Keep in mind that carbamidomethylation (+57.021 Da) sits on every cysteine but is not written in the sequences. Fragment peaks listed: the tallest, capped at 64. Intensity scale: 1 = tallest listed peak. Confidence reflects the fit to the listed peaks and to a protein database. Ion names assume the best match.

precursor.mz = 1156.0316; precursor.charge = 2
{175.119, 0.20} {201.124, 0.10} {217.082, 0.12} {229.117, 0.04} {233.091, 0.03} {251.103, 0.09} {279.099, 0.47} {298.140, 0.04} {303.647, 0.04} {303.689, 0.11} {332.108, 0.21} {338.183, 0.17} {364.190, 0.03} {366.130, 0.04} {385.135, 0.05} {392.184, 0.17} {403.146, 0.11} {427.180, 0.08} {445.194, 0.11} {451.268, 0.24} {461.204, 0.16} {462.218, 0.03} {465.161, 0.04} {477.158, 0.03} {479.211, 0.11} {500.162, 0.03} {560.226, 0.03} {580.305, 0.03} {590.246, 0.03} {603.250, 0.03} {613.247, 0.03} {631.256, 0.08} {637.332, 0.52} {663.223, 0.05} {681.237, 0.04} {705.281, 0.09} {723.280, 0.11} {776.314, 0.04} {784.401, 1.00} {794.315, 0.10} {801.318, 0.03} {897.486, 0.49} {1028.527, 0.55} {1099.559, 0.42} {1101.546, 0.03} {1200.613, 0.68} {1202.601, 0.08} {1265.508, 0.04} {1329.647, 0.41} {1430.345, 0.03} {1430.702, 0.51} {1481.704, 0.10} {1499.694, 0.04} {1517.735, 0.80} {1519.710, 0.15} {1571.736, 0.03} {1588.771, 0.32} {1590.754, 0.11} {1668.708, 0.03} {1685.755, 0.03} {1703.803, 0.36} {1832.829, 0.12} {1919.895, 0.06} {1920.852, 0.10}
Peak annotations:
175.119  y1 +R
338.183  y2 +Y
451.268  y3 +L
580.305  y4 +E
637.332  y5 +G
784.401  y6 +F
897.486  y7 +I
1028.527  y8 +M
1099.559  y9 +A
1200.613  y10 +T
1329.647  y11 +E
1430.702  y12 +T
1517.735  y13 +S
1588.771  y14 +A
1703.803  y15 +D
1832.829  y16 +E
279.099  b2 +YD
392.184  b3 +L
479.211  b4 +S
723.280  b6 +ED
794.315  b7 +A
1571.736  y14-NH3
461.204  b4-H2O
590.246  b5-H2O
705.281  b6-H2O
776.314  b7-H2O
1265.508  b12-H2O
251.103  a2
364.190  a3
201.124  internal LS
217.082  internal SE
229.117  internal DL
332.108  internal SED
403.146  internal SEDA
445.194  internal DLSE
Peptide call: YDLSEDASTETAMIFGELYR
Probability correct: 0.99
Mods: none
Precursor mass error: +5.4 ppm
Backbone bonds with an ion: 18 of 19
Observed mass: 2310.049 Da
Order taken from the database: Y1-D2

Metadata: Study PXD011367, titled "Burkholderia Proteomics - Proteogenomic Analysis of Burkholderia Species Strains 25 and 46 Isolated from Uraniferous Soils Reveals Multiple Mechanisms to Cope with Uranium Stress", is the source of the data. The sample was prepared from Burkholderia sp. H5.7(2011). Sample details: strain: SRS-46; genome: SAMN08567954; material: cells; treatment: uranyl nitrate; dose: 1000 µM uranium; time: 1 day; medium: 4 M medium with 0.04% yeast extract. The sample was digested using trypsin. Instrument | Q Exactive.